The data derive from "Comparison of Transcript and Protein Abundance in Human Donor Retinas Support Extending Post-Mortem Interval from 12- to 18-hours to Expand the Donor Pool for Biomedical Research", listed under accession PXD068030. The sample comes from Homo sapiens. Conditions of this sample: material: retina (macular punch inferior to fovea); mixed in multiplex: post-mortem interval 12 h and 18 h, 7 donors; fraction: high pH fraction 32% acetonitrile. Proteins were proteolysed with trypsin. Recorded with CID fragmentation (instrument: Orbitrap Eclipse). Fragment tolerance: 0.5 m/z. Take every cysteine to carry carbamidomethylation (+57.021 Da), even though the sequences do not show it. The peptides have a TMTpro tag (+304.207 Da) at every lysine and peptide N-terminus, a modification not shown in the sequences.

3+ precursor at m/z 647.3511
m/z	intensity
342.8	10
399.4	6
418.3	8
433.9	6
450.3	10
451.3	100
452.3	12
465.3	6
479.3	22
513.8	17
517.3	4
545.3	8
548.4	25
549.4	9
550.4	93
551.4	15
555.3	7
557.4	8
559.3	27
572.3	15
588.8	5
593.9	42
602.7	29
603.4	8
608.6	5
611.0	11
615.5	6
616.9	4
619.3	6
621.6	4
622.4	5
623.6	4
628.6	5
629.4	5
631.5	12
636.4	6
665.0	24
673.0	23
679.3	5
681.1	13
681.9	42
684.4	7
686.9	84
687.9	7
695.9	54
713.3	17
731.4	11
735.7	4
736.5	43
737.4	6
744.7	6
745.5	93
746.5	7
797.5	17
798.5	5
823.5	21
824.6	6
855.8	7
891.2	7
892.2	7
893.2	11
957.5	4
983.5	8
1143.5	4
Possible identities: {"LHEICCSWVK": 0.99}
Mods: only the fixed ones; Chemical formula: C74[13C]14H140N18[15N]4O22S2; Calculated monoisotopic mass: 1939.0305 Da; Backbone bonds with an ion: 9 of 9; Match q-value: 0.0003; From protein: Protein phosphatase 1E (PPM1E, Q8WY54); Location: 209-218; Organism: Homo sapiens; Residues the ladder does not order: none
Fragment ions: 342.8 [b3^2] | 399.4 [b4^2] | 418.3 [b1] | 451.3 [y1] | 452.3 [y1 M+1] | 479.3 [b5^2] | 550.4 [y2] | 551.4 [y2 M+1] | 555.3 [b2] | 559.3 [b6^2] | 572.3 [y6^2] | 593.9 [b7-H2O^2] | 602.7 [b7^2] | 684.4 [b3] | 686.9 [b8-H2O^2] | 695.9 [b8^2] | 736.5 [y3] | 737.4 [y3 M+1] | 745.5 [b9^2] | 797.5 [b4] | 798.5 [b4 M+1] | 823.5 [y4] | 824.6 [y4 M+1] | 957.5 [b5] | 983.5 [y5] | 1143.5 [y6]